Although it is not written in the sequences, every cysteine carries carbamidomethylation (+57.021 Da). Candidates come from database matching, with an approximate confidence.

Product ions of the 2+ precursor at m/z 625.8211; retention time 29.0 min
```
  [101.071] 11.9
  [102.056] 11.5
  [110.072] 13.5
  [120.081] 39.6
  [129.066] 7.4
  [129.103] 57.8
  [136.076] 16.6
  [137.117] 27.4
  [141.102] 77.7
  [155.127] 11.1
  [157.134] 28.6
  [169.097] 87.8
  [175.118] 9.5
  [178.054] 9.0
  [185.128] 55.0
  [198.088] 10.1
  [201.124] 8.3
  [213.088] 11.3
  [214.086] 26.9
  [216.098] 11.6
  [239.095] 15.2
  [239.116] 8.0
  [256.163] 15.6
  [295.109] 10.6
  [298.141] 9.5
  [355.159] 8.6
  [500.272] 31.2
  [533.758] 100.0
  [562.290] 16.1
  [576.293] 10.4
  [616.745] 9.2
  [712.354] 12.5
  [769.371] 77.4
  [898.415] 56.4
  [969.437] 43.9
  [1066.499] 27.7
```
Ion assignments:
- y4, 500.27
- y6 +PD, 712.35
- y7 +G, 769.37
- y8 +E, 898.42
- y9 +A, 969.44
- y10(2+) +P, 533.76
- b2 +IA, 185.13
- b11, 1066.50
- a2, 157.13
- int. AP-CO, 141.10
- int. AP, 169.10
- int. PD, 213.09
- int. PAE, 298.14
- int. PAEG, 355.16
- E immonium, 102.06
Potential peptides:
1. IAPAEGPDVSER[Label:13C(6)15N(4)] (secure, 99%)
Modified residues: a heavy SILAC label on R12
Molecular formula: C46[13C]6H85N11[15N]4O20
Calculated monoisotopic mass: 1249.6178 Da
Precursor mass error: +7.9 ppm
Matched intensity: 65%
Bonds covered: 7 of 11
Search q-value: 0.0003
Protein match: Insulin-like growth factor 2 mRNA-binding protein 2 (IGF2BP2, Q9Y6M1)
Residues: 463-474
Neutral mass: 1249.628 Da

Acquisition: Proteolysis was carried out with trypsin. Measured on Q Exactive (HCD).